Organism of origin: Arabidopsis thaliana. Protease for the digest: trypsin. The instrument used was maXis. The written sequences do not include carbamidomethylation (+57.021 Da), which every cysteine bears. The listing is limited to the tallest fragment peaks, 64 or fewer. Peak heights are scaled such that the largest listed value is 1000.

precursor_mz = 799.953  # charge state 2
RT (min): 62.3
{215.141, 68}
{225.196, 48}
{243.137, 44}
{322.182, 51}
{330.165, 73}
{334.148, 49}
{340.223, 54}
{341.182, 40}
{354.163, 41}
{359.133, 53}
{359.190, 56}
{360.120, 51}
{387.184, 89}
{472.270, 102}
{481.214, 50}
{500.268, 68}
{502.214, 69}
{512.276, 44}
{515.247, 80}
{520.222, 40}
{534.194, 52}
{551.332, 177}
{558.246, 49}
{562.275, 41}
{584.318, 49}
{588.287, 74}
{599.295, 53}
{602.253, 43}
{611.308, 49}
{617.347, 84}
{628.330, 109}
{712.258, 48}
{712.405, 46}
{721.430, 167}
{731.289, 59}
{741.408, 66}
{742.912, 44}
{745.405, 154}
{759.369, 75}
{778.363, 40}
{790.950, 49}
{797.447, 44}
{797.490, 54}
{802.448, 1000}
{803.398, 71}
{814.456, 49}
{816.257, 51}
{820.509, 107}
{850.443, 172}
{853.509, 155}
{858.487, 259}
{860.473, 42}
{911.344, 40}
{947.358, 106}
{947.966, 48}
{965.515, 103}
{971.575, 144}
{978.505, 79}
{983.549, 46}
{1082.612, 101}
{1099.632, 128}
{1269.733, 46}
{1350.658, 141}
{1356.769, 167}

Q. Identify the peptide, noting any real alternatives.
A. IESGLQIIQDELIK [very strong, 99%]

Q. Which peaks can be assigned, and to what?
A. 215.141 [a2] | 243.137 [b2] | 330.165 [b3] | 359.190 [a4] | 387.184 [b4] | 500.268 [b5] | 611.308 [b6-NH3] | 617.347 [y5] | 628.330 [b6] | 741.408 [b7] | 745.405 [y6] | 790.950 [p-H2O 2+] | 858.487 [y7] | 965.515 [b9-NH3] | 971.575 [y8] | 1082.612 [y9-NH3] | 1099.632 [y9] | 1269.733 [y11] | 1356.769 [y12]

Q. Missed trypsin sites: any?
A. Missed cleavages: none.

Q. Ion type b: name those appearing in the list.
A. b2, b3, b4, b5, b6 and b7.

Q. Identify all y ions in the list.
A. y5, y6, y7, y8, y9, y11 and y12.

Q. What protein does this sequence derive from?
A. Sister chromatid cohesion protein SCC4 (SCC4, Q9FGN7), residues 368 to 381; it is shared, with other genes numbering 1.